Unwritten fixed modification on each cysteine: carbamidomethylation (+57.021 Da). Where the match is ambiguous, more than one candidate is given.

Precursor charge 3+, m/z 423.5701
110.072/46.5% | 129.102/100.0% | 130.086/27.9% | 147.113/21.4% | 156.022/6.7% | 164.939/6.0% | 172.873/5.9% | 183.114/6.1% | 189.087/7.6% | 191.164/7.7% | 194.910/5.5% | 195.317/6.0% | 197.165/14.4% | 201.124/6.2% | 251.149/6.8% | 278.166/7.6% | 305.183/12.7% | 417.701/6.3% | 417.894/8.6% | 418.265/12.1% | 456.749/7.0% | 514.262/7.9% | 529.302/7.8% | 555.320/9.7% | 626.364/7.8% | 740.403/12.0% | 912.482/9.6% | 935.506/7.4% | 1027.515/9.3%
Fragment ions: 147.113: y(1), 305.183: y(3), 418.265: y(4), 555.320: y(5), 278.166: y(5)^2, 626.364: y(6), 740.403: y(7), 912.482: y(9), 456.749: y(9)^2, 1027.515: y(10), 514.262: y(10)^2, 529.302: b(5), 129.102: y(1)-18, 130.086: y(1)-17, 201.124: y(2)-17, 417.701: b(8)-17^2, 417.894: precursor-17^3, 251.149: int. HL, 110.072: imm(H)
Top hit: KIDTANAHLSAK - firm, 99%
Modifications: none
Formula: C54H93N17O18
Error: +0.0 ppm
Explained intensity: 82%
Bonds covered: 8 of 11
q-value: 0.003
Precursor neutral mass: 1267.688 Da
Order not shown by the fragments: K1-I2, T4-A5, S10-A11

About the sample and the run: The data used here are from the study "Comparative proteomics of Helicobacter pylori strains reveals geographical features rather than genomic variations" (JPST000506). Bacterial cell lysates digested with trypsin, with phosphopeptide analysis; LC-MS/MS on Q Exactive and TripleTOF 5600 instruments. The sample: organism: Helicobacter pylori. Proteolytic enzyme: trypsin.